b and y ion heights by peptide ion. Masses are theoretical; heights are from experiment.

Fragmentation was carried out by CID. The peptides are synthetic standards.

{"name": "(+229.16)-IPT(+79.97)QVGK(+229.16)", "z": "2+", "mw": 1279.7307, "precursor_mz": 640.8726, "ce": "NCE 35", "mzs": [343.254,376.276,421.223,433.297,440.307,469.749,532.366,621.321,660.424,749.380,841.438,848.448,905.469,938.491], "intensities": [100,10,13,41,2,3,22,10,55,5,48,20,4,53], "annotation": ["b_1","y_1","y_5²⁺","y_2","b_2","y_6²⁺","y_3","b_3","y_4","b_4","y_5","b_5","b_6","y_6"]}

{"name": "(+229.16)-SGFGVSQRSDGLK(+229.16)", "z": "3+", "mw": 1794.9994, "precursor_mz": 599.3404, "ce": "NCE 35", "mzs": [317.202,374.224,376.276,452.774,489.360,516.804,521.292,524.790,546.381,560.320,568.307,578.314,625.820,638.365,654.331,661.408,677.382,710.873,711.899,740.409,748.440,764.414,892.473], "intensities": [1,2,13,2,4,2,13,9,56,6,7,16,100,5,3,7,13,4,2,8,12,5,1], "annotation": ["b_1","b_2","y_1","y_6²⁺","y_2","y_7²⁺","b_3","b_8²⁺","y_3","y_8²⁺","b_9²⁺","b_4","b_10²⁺","y_10²⁺","b_11²⁺","y_4","b_5","b_12²⁺","y_11²⁺","y_12²⁺","y_5","b_6","b_7"]}

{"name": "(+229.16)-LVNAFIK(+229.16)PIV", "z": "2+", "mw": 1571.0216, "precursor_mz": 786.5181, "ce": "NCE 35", "mzs": [328.223,343.254,442.323,556.366,622.910,627.403,671.437,685.481,727.979,774.471,798.565,887.555,945.633,1016.671,1130.714,1229.782,1244.813], "intensities": [1,9,9,6,100,7,6,18,35,8,4,11,7,10,11,8,4], "annotation": ["y_3","b_1","b_2","b_3","b_7²⁺","b_4","b_8²⁺","y_4","b_9²⁺","b_5","y_5","b_6","y_6","y_7","y_8","y_9","b_7"]}

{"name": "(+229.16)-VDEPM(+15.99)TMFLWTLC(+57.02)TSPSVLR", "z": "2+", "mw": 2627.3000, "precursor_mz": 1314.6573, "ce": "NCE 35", "mzs": [444.266,571.356,573.308,658.388,670.361,759.436,817.396,855.939,918.444,919.467,979.980,1032.551,1049.484,1133.598,1150.542,1196.553,1319.678,1432.762,1495.716,1579.830,1596.764,1709.848,1710.871,1811.918,1869.879,1958.954,1970.926], "intensities": [97,23,83,17,3,19,3,1,7,51,2,40,15,100,3,30,37,56,26,62,12,5,28,21,2,2,5], "annotation": ["b_2","y_5","b_3","y_6","b_4","y_7","b_5","y_14²⁺","b_6","y_8","y_16²⁺","y_9","b_7","y_10","y_19²⁺","b_8","y_11","y_12","b_10","y_13","b_11","b_12","y_14","y_15","b_13","y_16","b_14"]}

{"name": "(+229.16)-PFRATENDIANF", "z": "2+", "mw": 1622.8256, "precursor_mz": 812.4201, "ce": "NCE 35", "mzs": [280.129,351.166,466.264,474.291,523.285,580.799,630.393,637.341,672.859,701.430,729.881,931.520,1045.563,1160.590,1273.674,1344.711], "intensities": [2,1,4,2,6,100,3,20,29,1,49,5,3,9,9,11], "annotation": ["y_2","y_3","b_6²⁺","b_2","b_7²⁺","b_8²⁺","b_3","b_9²⁺","b_10²⁺","b_4","b_11²⁺","b_6","b_7","b_8","b_9","b_10"]}

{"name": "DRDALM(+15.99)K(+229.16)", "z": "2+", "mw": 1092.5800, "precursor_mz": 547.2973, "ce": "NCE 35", "mzs": [376.276,387.162,458.199,489.784,523.311,707.432], "intensities": [11,6,44,100,17,6], "annotation": ["y_1","b_3","b_4","y_6²⁺","y_2","y_4"]}

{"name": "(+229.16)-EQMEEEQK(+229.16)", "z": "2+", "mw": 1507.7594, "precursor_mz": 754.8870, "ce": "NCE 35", "mzs": [359.213,376.276,381.713,487.271,504.334,511.755,618.312,633.377,747.354,762.419,876.397,891.462,1005.440,1022.503,1133.498,1150.561], "intensities": [67,44,9,77,100,40,56,21,81,21,42,51,33,44,44,70], "annotation": ["b_1","y_1","y_4²⁺","b_2","y_2","y_6²⁺","b_3","y_3","b_4","y_4","b_5","y_5","b_6","y_6","b_7","y_7"]}

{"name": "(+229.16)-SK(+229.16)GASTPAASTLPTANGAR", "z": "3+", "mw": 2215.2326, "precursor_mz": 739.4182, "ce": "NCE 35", "mzs": [303.178,343.683,366.244,400.225,401.763,417.220,445.279,450.749,488.258,495.803,529.783,544.329,565.302,579.848,589.305,613.828,615.366,658.882,664.352,674.460,686.358,707.868,709.406,731.482,765.948,771.897,799.442,802.519,814.475,864.998,889.551,900.490,950.526,957.538,986.049,987.522,990.598,1021.568,1058.559,1129.596,1158.688,1226.649,1229.725,1327.696,1414.729,1530.889], "intensities": [1,6,1,2,6,1,7,1,3,34,2,2,4,28,4,6,40,21,4,3,100,16,40,2,34,1,15,2,2,2,3,14,2,2,2,17,12,6,11,3,1,19,2,2,2,2], "annotation": ["y_3","y_7²⁺","b_3²⁺","y_8²⁺","b_4²⁺","y_4","b_5²⁺","y_9²⁺","y_5","b_6²⁺","y_11²⁺","b_7²⁺","y_12²⁺","b_8²⁺","y_6","y_13²⁺","b_9²⁺","b_10²⁺","y_14²⁺","b_2","y_7","y_15²⁺","b_11²⁺","b_3","b_12²⁺","y_17²⁺","y_8","b_4","b_13²⁺","b_14²⁺","b_5","y_9","y_18²⁺","b_16²⁺","b_17²⁺","y_10","b_6","b_18²⁺","y_11","y_12","b_8","y_13","b_9","y_14","y_15","b_12"]}

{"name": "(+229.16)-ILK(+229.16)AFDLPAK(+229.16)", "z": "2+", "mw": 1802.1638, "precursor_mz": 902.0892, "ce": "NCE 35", "mzs": [343.254,376.276,447.313,456.338,544.366,573.868,630.410,657.450,674.424,714.455,730.966,772.477,813.596,884.633,919.545,990.582,1031.702,1146.729,1259.813,1347.840,1427.903,1460.924], "intensities": [4,13,3,4,30,9,3,92,3,2,13,7,15,11,6,13,6,100,22,5,5,5], "annotation": ["b_1","y_1","y_2","b_2","y_3","b_6²⁺","b_7²⁺","y_4","y_8²⁺","b_9²⁺","y_9²⁺","y_5","b_3","b_4","y_6","y_7","b_5","b_6","b_7","y_8","b_9","y_9"]}

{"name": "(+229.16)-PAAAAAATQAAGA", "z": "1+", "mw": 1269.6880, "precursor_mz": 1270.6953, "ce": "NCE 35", "mzs": [398.260,469.297,540.334,611.371,682.409,753.446,854.493,982.552,1053.589,1124.626,1181.648], "intensities": [8,13,25,34,47,56,36,53,95,100,40], "annotation": ["b_2","b_3","b_4","b_5","b_6","b_7","b_8","b_9","b_10","b_11","b_12"]}